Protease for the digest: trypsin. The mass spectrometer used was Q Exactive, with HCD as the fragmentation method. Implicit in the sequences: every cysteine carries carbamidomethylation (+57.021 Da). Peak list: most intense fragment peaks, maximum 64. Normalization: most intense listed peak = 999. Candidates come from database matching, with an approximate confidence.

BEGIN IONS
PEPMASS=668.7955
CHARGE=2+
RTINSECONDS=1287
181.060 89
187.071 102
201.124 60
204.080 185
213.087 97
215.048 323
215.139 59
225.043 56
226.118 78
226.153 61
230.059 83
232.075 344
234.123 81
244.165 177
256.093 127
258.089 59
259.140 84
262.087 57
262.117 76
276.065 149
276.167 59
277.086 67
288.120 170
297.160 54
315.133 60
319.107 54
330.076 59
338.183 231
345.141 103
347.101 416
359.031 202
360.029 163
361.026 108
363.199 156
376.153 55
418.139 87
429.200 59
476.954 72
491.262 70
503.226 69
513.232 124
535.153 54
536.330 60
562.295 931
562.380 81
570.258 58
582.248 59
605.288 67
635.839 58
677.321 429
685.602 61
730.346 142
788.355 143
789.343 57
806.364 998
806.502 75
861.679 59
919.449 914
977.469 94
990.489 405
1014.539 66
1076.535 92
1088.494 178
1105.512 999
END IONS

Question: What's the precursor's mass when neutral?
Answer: 1335.576 Da; that is (m/z − 1.00728) times 2.

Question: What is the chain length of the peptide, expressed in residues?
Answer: A total of 12 residues.

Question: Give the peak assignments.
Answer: int. N(+0.98)A at 187.071 | a2+ at 204.080 | b2+ at 232.075 | y2-NH3+ at 259.140 | int. CN(+0.98) at 276.065 | y2+ at 276.167 | int. DAQ at 315.133 | a3+ at 319.107 | b3-NH3+ at 330.076 | b3+ at 347.101 | y3+ at 363.199 | b4+ at 418.139 | int. N(+0.98)AIE at 429.200 | y4+ at 491.262 | y5+ at 562.295 | y6+ at 677.321 | y7-H2O+ at 788.355 | y7-NH3+ at 789.343 | y7+ at 806.364 | y8+ at 919.449 | y9+ at 990.489 | y10-NH3+ at 1088.494 | y10+ at 1105.512

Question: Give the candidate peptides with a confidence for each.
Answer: {"ACN(+0.98)AIEDAQSTR": "high"}